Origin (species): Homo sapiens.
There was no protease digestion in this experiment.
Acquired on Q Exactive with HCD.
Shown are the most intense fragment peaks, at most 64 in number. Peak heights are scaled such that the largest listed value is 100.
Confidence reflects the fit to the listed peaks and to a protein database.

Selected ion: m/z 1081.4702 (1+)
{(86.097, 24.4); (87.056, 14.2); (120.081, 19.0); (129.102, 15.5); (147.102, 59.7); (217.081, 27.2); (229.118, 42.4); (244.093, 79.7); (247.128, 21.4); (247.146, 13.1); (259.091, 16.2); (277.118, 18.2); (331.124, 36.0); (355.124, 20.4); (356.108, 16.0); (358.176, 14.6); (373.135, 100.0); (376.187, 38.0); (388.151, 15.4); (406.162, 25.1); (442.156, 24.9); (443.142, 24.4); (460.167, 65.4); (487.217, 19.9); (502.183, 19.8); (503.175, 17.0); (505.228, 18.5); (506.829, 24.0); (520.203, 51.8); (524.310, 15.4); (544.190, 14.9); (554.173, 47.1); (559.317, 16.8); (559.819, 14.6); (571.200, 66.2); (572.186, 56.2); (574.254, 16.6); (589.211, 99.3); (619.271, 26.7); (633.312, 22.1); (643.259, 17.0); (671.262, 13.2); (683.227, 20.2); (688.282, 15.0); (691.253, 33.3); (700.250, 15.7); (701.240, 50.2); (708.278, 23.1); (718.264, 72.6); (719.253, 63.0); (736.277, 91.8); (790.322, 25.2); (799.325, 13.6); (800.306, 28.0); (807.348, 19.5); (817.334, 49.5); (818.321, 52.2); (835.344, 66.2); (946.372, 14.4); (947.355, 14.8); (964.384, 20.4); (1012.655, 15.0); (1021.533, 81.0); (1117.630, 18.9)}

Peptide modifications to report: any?
None.

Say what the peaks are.
immonium N at 87.056; immonium F at 120.081; b2 at 217.081; y2-H2O at 229.118; internal EN at 244.093; y2 at 247.128; internal EE at 259.091; internal EF at 277.118; b3 at 331.124; internal ENE-H2O at 355.124; internal EFV-H2O at 358.176; internal ENE at 373.135; internal EFV at 376.187; internal EEF-H2O at 388.151; internal EEF at 406.162; b4-H2O at 442.156; b4-NH3 at 443.142; b4 at 460.167; internal EEFV at 505.228; internal NEEF at 520.203; b5-H2O at 571.200; b5-NH3 at 572.186; b5 at 589.211; a6 at 708.278; b6-H2O at 718.264; b6-NH3 at 719.253; b6 at 736.277; a7 at 807.348; b7-H2O at 817.334; b7-NH3 at 818.321; b7 at 835.344; b8-H2O at 946.372; b8-NH3 at 947.355; b8 at 964.384

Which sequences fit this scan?
SENEEFVEV, probability 0.99

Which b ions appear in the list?
b2, b3, b4, b5, b6, b7 and b8.

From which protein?
cAMP-dependent protein kinase type I-alpha regulatory subunit (PRKAR1A, P10644), residues 307 to 315.

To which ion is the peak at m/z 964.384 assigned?
The peak at m/z 964.384 is assigned to b8, which represents the first 8 residues (SENEEFVE), charge 1+.